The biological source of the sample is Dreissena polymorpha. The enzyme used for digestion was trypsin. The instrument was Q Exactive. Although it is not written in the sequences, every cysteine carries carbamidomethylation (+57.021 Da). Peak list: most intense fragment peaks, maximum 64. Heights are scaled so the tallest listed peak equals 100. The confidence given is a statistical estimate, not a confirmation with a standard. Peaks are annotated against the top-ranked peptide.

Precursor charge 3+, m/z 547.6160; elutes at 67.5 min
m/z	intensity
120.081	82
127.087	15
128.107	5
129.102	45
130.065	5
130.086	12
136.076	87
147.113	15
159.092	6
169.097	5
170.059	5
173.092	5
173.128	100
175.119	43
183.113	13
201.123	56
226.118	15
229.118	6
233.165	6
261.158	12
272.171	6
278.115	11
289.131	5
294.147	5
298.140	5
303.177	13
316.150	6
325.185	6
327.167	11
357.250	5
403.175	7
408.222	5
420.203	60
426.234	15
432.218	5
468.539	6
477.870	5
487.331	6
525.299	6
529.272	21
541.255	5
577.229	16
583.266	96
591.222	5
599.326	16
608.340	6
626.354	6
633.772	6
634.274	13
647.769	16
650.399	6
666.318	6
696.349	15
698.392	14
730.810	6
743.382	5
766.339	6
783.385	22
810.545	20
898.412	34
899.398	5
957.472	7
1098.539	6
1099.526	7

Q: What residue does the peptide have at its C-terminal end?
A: R, arginine.

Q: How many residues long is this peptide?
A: It contains 16 residues.

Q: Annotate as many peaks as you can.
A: 175.119 y1 +R, 420.203 y4 +GGM, 583.266 y5 +Y, 696.349 y6 +I, 783.385 y7 +S, 898.412 y8 +D, 201.123 b2 +TV, 289.131 y2-NH3, 403.175 y4-NH3, 541.255 y10-NH3(2+), 183.113 b2-H2O, 426.234 b5-H2O, 525.299 b6-H2O, 626.354 b7-H2O, 173.128 a2, 278.115 internal-YGG, 298.140 internal-TVD-H2O, 316.150 internal-TVD, 136.076 Y immonium

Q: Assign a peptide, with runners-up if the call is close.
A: TVVGSVTVDSIYGGMR
Conf.: near certain, 99%